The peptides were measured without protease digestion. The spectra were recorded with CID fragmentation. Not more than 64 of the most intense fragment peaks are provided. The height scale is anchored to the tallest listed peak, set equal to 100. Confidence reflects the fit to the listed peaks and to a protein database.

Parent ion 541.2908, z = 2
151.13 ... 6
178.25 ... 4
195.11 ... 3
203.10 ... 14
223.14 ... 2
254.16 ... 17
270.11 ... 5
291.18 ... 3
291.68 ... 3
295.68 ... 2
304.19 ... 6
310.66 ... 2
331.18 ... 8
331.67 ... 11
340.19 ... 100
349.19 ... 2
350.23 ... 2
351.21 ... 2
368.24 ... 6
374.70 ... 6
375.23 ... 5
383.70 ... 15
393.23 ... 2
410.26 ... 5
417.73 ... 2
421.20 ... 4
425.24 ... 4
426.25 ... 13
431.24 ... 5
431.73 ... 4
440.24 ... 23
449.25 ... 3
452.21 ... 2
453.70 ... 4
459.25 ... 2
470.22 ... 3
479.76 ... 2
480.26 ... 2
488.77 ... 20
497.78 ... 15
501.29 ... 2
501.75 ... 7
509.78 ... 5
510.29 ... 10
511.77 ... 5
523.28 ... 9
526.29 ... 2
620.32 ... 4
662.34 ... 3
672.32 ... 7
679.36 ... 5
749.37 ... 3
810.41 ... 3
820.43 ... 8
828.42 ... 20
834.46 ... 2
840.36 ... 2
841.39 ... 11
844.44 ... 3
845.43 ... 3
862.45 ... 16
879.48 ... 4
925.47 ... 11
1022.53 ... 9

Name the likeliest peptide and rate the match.
RPRPGDSLPS
Conf.: 99%

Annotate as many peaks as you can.
y2 at 203.10 | b2 at 254.16 | int PGD at 270.11 | b6-H2O 2+ at 331.18 | b6-NH3 2+ at 331.67 | b6 2+ at 340.19 | int PRP at 351.21 | b7-H2O 2+ at 374.70 | b7 2+ at 383.70 | b3-NH3 at 393.23 | b3 at 410.26 | b8-H2O 2+ at 431.24 | b8-NH3 2+ at 431.73 | b8 2+ at 440.24 | int PGDSL at 470.22 | b9-H2O 2+ at 479.76 | b9-NH3 2+ at 480.26 | b9 2+ at 488.77 | b6-NH3 at 662.34 | y7 at 672.32 | b6 at 679.36 | b7-NH3 at 749.37 | y8-H2O at 810.41 | y8 at 828.42 | b8-NH3 at 862.45 | b8 at 879.48 | y9 at 925.47

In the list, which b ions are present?
b2, b3, b6, b7, b8 and b9.